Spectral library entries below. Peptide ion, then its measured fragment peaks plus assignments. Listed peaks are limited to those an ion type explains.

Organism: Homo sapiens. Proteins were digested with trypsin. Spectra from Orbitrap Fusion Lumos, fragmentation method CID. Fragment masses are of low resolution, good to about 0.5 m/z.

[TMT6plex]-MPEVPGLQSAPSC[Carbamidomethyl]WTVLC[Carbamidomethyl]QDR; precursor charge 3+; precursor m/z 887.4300
Peak: 578.2, Intensity: 424 "y4"; Peak: 611.5, Intensity: 535 "b10-H2O 2+"; Peak: 619.3, Intensity: 225 "y9 2+"; Peak: 686.4, Intensity: 999 "b4";
Peak: 687.4, Intensity: 230 "b4 isotope"; Peak: 691.3, Intensity: 498 "y5"; Peak: 692.4, Intensity: 161 "y5 isotope"; Peak: 711.5, Intensity: 902 "y11 2+";
Peak: 747.0, Intensity: 241 "y12 2+"; Peak: 790.4, Intensity: 318 "y6"; Peak: 791.6, Intensity: 155 "y6 isotope"; Peak: 840.4, Intensity: 370 "b6";
Peak: 953.6, Intensity: 189 "b7"; Peak: 976.7, Intensity: 640 "b16-H2O 2+"; Peak: 985.7, Intensity: 201 "b16 2+"; Peak: 1042.4, Intensity: 350 "b17 2+";
Peak: 1081.5, Intensity: 170 "b8"; Peak: 1168.7, Intensity: 121 "b9"; Peak: 1237.6, Intensity: 146 "y9"; Peak: 1239.6, Intensity: 609 "b10";
Peak: 1240.7, Intensity: 447 "b10 isotope"; Peak: 1421.6, Intensity: 831 "y11"; Peak: 1422.6, Intensity: 724 "y11 isotope"
Match confidence: 0.99